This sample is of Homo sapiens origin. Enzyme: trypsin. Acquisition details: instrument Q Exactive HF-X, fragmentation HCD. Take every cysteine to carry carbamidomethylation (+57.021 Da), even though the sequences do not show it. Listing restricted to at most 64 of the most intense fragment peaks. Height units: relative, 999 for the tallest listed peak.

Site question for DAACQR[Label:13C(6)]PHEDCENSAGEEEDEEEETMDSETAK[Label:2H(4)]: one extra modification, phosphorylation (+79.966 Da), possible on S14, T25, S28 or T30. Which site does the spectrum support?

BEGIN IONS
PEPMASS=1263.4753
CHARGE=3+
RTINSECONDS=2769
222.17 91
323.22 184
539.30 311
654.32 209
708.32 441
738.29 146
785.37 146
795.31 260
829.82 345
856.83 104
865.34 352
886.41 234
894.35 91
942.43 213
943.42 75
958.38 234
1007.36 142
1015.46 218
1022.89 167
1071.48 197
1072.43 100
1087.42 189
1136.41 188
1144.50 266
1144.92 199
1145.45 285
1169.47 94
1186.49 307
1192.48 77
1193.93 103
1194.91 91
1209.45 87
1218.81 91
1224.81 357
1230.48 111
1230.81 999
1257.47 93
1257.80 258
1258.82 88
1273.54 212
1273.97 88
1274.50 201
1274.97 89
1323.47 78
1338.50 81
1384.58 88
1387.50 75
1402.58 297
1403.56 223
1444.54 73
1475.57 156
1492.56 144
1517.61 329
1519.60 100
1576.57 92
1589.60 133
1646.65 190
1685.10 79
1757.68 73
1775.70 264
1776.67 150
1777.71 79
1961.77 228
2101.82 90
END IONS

The observation of y10 at 1144.50, y12 at 1402.58 and y13 at 1517.61 is consistent with S14 and inconsistent with T25. For y5 at 539.30, y12 at 1402.58 and y13 at 1517.61, S14 gives a match and placement on S28 gives none. ion(s): y5 at 539.30, y12 at 1402.58 and y13 at 1517.61 | fits: S14 | does not fit: T30. site: S14 | peptide: DAACQR[Label:13C(6)]PHEDCENS[Phospho]AGEEEDEEEETMDSETAK[Label:2H(4)].

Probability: 99%
Peak identities:
222.17	y2
323.22	y3
539.30	y5
654.32	y6
785.37	y7
886.41	y8
1015.46	y9
1144.50	y10
1273.54	y11
1402.58	y12
1517.61	y13
1646.65	y14
1775.70	y15
1961.77	y17
708.32	b6
942.43	b8
1071.48	b9
1186.49	b10
1475.57	b12
738.29	b12++
1589.60	b13
795.31	b13++
1007.36	b17++
1136.41	b19++
1193.93	b20++
1387.50	b23++
1384.58	y12-H2O
1757.68	y15-H2O
2101.82	y19-H3PO4
1169.47	b10-NH3
829.82	b14-H3PO4++
865.34	b15-H3PO4++
958.38	b17-H3PO4++
1022.89	b18-H3PO4++
1087.42	b19-H3PO4++
1144.92	b20-H3PO4++
1209.45	b21-H3PO4++
1273.97	b22-H3PO4++
1338.50	b23-H3PO4++
1576.57	b27-H3PO4++
1230.81	p-H3PO4+++
1257.47	p-H2O+++
1257.80	p-NH3+++